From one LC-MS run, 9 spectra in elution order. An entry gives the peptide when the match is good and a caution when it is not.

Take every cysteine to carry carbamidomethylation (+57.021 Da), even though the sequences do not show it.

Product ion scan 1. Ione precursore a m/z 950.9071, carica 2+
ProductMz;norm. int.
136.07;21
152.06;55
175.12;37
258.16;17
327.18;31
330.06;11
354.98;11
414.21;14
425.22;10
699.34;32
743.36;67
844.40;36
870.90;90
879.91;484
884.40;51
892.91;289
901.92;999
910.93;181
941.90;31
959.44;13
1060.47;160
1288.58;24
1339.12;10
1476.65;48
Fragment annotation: {"175.12": "y_1 +R", "425.22": "y_3 +SY", "844.40": "y_7", "1060.47": "y_9 +SE", "1288.58": "y_11 +LD", "1476.65": "y_13 +ST", "258.16": "b_2 +RT", "327.18": "b_3-98", "414.21": "b_4-98", "743.36": "b_7-98", "959.44": "b_9-98", "901.92": "p-98(2+)", "941.90": "p-18(2+)"}
Call: RTS[Phospho]STLDSEGTFNSYR, very likely, 90%; RTSS[Phospho]TLDSEGTFNSYR, long shot, 5%
The site of the modification is ambiguous.

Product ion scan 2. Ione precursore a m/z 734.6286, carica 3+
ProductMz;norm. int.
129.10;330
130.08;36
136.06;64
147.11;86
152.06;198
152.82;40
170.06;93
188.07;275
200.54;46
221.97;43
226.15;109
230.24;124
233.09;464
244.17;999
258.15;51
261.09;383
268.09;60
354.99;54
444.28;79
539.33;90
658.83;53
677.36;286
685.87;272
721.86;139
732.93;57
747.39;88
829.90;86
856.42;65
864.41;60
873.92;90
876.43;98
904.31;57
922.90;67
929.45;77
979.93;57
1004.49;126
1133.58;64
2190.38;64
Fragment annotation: {"147.11": "y_1 +K", "244.17": "y_2 +P", "444.28": "y_4 +SL", "747.39": "y_7 +SSE", "876.43": "y_8 +E", "1004.49": "y_9 +Q", "658.83": "y_12(2+) +PSK", "261.09": "b_2 +ME", "129.10": "y_1-18", "226.15": "y_2-18", "721.86": "y_14-98(2+)", "233.09": "a_2"}
Call: MESS[Phospho]FGS[Phospho]PSKQESSESLPK, toss-up, 55%; MES[Phospho]SFGS[Phospho]PSKQESSESLPK, toss-up, 40%
The site of the modification is ambiguous.

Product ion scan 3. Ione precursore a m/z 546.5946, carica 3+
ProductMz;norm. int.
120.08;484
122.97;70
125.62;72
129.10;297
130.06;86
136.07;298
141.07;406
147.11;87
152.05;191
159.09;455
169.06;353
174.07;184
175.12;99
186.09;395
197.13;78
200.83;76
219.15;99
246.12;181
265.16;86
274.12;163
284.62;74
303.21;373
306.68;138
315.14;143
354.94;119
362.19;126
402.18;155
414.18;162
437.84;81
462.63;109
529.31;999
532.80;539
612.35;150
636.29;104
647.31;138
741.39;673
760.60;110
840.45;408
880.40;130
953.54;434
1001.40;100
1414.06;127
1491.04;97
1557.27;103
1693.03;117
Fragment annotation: {"175.12": "y_1 +R", "303.21": "y_2 +K", "529.31": "y_4 +PE", "265.16": "y_4(2+)", "186.09": "b_2 +AN", "612.35": "y_5-98", "306.68": "y_5-98(2+)", "741.39": "y_6-98", "840.45": "y_7-98", "953.54": "y_8-98", "169.06": "b_2-17", "246.12": "int. SW-28", "274.12": "int. SW", "315.14": "int. WQ", "402.18": "int. SWQ", "159.09": "imm. W"}
Call: ANSWQLVET[Phospho]PEKR, very likely, 95%

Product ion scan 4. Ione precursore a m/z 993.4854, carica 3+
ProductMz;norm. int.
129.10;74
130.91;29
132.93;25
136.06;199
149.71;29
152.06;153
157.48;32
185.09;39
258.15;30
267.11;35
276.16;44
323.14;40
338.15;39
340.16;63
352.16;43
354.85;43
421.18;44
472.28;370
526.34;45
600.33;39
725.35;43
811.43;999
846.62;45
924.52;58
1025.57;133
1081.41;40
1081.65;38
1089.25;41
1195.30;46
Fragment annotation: {"276.16": "y_2 +EK", "472.28": "y_4 +PV", "600.33": "y_5 +Q", "811.43": "y_7 +PN", "924.52": "y_8 +L", "1025.57": "y_9 +T", "526.34": "b_5", "129.10": "y_1-18", "258.15": "y_2-18", "340.16": "int. PNQ"}
Call: LKGQVSQETLSEEASS[Phospho]QATLPNQPVEK, long shot, 20%; LKGQVSQETLSEEAS[Phospho]SQATLPNQPVEK, long shot, 20%; LKGQVSQETLS[Phospho]EEASSQATLPNQPVEK, long shot, 15%; LKGQVS[Phospho]QETLSEEASSQATLPNQPVEK, long shot, 15%
The site of the modification is ambiguous.

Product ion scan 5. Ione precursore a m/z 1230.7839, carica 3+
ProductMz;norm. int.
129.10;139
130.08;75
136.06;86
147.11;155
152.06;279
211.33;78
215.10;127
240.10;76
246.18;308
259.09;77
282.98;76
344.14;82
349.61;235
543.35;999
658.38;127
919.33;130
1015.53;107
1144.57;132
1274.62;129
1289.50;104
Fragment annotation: {"147.11": "y_1 +K", "246.18": "y_2 +V", "543.35": "y_5 +PTV", "658.38": "y_6 +D", "1015.53": "y_9 +LED", "1144.57": "y_10 +E", "215.10": "b_2 +VD", "344.14": "b_3 +E", "919.33": "b_8", "129.10": "y_1-18", "130.08": "y_1-17", "259.09": "int. EE"}
Call: VDEEDSDEES[Phospho]HHDEMS[Phospho]EQEEELEDDPTVVK, long shot, 30%; VDEEDS[Phospho]DEESHHDEMS[Phospho]EQEEELEDDPTVVK, long shot, 30%; VDEEDS[Phospho]DEES[Phospho]HHDEMSEQEEELEDDPTVVK, long shot, 25%
The site of the modification is ambiguous.

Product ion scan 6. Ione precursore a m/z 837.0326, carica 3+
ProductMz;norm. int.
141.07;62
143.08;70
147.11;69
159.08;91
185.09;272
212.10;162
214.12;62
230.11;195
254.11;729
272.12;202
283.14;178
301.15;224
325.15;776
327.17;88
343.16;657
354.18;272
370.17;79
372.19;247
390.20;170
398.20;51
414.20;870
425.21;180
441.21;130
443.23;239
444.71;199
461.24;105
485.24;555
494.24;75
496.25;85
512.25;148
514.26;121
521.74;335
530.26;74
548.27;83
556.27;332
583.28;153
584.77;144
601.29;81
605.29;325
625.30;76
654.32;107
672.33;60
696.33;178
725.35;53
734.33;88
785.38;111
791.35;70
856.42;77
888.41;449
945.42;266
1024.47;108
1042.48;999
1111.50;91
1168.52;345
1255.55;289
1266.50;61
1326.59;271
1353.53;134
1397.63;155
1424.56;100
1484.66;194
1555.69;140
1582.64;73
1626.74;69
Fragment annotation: {"147.11": "y_1 +K", "390.20": "y_4 +GGE", "461.24": "y_5 +A", "548.27": "y_6 +S", "605.29": "y_7 +G", "734.33": "y_8 +E", "791.35": "y_9 +G", "888.41": "y_10 +P", "444.71": "y_10(2+)", "945.42": "y_11 +G", "1042.48": "y_12 +P", "521.74": "y_12(2+)", "1266.50": "y_14 +GS[Phospho]", "1353.53": "y_15 +S", "1424.56": "y_16 +A", "1582.64": "y_18 +SA", "185.09": "b_2 +[Acetyl]-AA", "272.12": "b_3 +S", "343.16": "b_4 +A", "414.20": "b_5 +A", "485.24": "b_6 +A", "556.27": "b_7 +A", "785.38": "b_10 +SAA", "856.42": "b_11 +A", "372.19": "y_4-18", "443.23": "y_5-18", "530.26": "y_6-18", "1024.47": "y_12-18", "1111.50": "y_13-98", "1168.52": "y_14-98", "1255.55": "y_15-98", "1326.59": "y_16-98", "1397.63": "y_17-98", "1484.66": "y_18-98", "1555.69": "y_19-98", "1626.74": "y_20-98", "254.11": "b_3-18", "325.15": "b_4-18", "625.30": "b_8-18", "696.33": "b_9-18", "141.07": "int. AS-18", "143.08": "int. AA", "159.08": "int. AS", "212.10": "int. GPG", "214.12": "int. AAA", "230.11": "int. ASA", "301.15": "int. ASAA"}
Call: [Acetyl]-AASAAAASAAAASAASGS[Phospho]PGPGEGSAGGEK, near certain, 99%

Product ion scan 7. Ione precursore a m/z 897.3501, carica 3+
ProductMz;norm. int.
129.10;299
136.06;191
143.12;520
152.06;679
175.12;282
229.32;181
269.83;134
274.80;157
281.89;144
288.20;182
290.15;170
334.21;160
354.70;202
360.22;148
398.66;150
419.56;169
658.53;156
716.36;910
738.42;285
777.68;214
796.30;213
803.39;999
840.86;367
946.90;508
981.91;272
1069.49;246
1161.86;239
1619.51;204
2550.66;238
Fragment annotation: {"175.12": "y_1 +R", "290.15": "y_2 +D", "716.36": "y_6", "803.39": "y_7 +S", "1069.49": "y_9 +EH", "840.86": "y_14(2+)", "946.90": "y_16(2+) +PD", "143.12": "a_2"}
Call: GLNGCES[Phospho]PDADDYFEHSPLSEDR, very likely, 90%

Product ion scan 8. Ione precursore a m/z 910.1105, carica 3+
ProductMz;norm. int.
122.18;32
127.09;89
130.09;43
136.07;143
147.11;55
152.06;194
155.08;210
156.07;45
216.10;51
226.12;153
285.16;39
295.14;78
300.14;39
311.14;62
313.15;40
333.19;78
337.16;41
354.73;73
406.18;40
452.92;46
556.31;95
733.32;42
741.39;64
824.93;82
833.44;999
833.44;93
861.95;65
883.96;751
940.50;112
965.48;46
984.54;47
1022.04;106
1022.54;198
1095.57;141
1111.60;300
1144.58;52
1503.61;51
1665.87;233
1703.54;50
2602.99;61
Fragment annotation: {"147.11": "y_1 +K", "311.14": "b_2 +YF", "833.44": "b_6", "130.09": "y_1-17"}
Call: YFVFYLLLLSAFTS[Phospho]QTVS[Phospho]GQRK, long shot, 10%; YFVFYLLLLS[Phospho]AFTSQTVS[Phospho]GQRK, long shot, 10%; YFVFYLLLLSAFTSQT[Phospho]VS[Phospho]GQRK, long shot, 5%; YFVFYLLLLSAFT[Phospho]SQTVS[Phospho]GQRK, long shot, 5%
The site of the modification is ambiguous.

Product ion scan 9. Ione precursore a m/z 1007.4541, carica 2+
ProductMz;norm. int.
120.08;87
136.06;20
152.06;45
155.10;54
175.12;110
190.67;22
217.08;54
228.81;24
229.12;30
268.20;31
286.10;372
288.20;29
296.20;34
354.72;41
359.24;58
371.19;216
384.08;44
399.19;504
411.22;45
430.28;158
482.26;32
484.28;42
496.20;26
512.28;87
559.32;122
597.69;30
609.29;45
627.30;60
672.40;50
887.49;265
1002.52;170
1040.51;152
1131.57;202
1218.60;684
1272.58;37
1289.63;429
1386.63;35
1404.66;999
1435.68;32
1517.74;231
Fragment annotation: {"175.12": "y_1 +R", "288.20": "y_2 +I", "359.24": "y_3 +A", "430.28": "y_4 +A", "559.32": "y_5 +E", "672.40": "y_6 +L", "887.49": "y_8 +SQ", "1002.52": "y_9 +D", "1131.57": "y_10 +E", "1218.60": "y_11 +S", "1289.63": "y_12 +A", "1404.66": "y_13 +D", "1517.74": "y_14 +I", "217.08": "b_2 +SE", "384.08": "b_3 +S[Phospho]", "286.10": "b_3-98", "399.19": "b_4-98", "627.30": "b_6-98", "229.12": "int. ID", "371.19": "int. QLE"}
Call: SES[Phospho]LIDASEDSQLEAAIR, very likely, 95%

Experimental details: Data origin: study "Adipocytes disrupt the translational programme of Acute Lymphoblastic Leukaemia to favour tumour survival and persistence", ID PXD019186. Species: Homo sapiens. The sample: strain: Nalm-6; material: leukaemia cells isolated from co-culture; health: acute lymphoblastic leukaemia; medium: RPMI 1640 with 10% FBS; extract: phosphopeptides (TiO2 enrichment). Peptides were generated by digestion with trypsin. Which instrument? Q Exactive.